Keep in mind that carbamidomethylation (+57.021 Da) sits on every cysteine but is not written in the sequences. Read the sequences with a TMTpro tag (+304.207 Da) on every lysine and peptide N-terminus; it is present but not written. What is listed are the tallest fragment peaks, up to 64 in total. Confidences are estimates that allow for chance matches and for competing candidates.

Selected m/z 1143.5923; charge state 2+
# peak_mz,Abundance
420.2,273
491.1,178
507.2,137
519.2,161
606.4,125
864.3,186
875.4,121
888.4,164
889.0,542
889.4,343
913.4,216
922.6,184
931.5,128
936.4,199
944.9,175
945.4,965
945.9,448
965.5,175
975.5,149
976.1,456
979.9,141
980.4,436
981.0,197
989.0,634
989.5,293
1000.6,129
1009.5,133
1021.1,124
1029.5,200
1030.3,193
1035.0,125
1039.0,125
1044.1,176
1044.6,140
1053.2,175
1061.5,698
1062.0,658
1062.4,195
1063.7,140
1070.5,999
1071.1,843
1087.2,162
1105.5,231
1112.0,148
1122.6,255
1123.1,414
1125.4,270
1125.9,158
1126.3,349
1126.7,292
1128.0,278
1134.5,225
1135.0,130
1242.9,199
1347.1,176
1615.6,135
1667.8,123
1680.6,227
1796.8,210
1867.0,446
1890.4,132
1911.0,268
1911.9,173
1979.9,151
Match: DVSEPIVFLQQM[+15.9949]QEFR (90%)
Modifications: oxidation on M12
Molecular formula: C96[13C]7H161N23[15N]2O31S
Share of listed intensity explained: 17%
Protein: E3 ubiquitin-protein ligase TRIM13 (TRIM13, F7FSH5)
Residues: 241-256
Organism: Macaca mulatta
Labelled peaks:
b1: 420.2
a2: 491.1
b2: 519.2
b3: 606.4
b6: 945.4
y7-NH3: 965.5
b7: 1044.6
precursor-H2O++: 1134.5
y13: 1680.6
y15: 1867.0

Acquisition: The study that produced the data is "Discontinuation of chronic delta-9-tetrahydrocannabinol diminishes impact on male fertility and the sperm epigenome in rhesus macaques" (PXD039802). The biological material was derived from Macaca mulatta. The sample: run type: fraction series; material: seminal fluid; mixed conditions: pre-THC, moderate THC, heavy THC and post-discontinuation samples plus pooled reference. Proteins were cut into peptides with trypsin. Instrument of acquisition: Orbitrap Fusion. Expect fragment mass errors of up to 0.5 m/z.